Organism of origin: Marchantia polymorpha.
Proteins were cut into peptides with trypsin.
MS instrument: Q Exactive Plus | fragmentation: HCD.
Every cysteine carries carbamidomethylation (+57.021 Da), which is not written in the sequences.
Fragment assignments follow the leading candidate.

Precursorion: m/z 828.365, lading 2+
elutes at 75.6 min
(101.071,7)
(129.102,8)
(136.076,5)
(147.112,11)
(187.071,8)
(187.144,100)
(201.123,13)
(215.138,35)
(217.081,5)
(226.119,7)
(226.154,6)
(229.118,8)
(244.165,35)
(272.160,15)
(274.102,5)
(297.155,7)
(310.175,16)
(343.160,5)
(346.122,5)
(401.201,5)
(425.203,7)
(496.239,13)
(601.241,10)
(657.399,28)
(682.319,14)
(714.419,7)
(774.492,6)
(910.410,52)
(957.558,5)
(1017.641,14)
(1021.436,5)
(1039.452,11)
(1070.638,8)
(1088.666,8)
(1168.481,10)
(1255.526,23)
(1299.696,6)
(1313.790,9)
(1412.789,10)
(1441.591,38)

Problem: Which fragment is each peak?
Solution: y1 +K (147.112), y2 +Y (310.175), y3 +D (425.203), y4 +A (496.239), y5 +W (682.319), y7 +PM (910.410), y8 +E (1039.452), y10 +SE (1255.526), y12 +GE (1441.591), b2 +TL (215.138), b3 +G (272.160), b4 +E (401.201), y1-18 (129.102), y8-18 (1021.436), a2 (187.144), a3 (244.165), int(GE) (187.071), int(ES) (217.081), int(GES) (274.102), int(ESE) (346.122), int(PMWAD) (601.241), immonium Y (136.076)

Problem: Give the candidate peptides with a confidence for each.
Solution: TLGESEEPMWADYK (secure)
Likely also present: DINPQAPTHIVIIPK (2+, m/z 828.48): b2 (229.118), b3 (343.160), y9 (1017.641), b12 (1299.696), y12 (1313.790), b13 (1412.789)